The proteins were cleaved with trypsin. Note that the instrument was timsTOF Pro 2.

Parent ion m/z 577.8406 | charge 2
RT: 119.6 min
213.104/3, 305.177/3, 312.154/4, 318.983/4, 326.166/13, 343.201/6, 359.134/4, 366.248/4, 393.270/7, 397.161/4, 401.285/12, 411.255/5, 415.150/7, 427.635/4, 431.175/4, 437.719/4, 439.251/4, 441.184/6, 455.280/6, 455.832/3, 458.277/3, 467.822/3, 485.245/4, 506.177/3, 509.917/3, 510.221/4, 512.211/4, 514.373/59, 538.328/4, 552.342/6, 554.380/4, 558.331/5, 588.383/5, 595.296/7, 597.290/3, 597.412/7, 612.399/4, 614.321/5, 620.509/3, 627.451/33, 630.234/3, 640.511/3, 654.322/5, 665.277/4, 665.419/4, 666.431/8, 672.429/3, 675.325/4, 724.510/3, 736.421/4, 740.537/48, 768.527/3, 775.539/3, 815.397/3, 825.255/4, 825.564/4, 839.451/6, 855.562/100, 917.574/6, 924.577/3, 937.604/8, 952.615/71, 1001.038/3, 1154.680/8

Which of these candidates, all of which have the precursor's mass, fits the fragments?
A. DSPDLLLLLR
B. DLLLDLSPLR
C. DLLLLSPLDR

A; DSPDLLLLLR. Count of matched b and y ions: 6 for A, 1 for B and 1 for C.

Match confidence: almost certain
Peaks accounted for:
401.285 → y3+
439.251 → internal PDLL
510.221 → b5-H2O+
514.373 → y4+
627.451 → y5+
665.419 → internal PDLLLL
740.537 → y6+
855.562 → y7+
952.615 → y8+
1154.680 → precursor+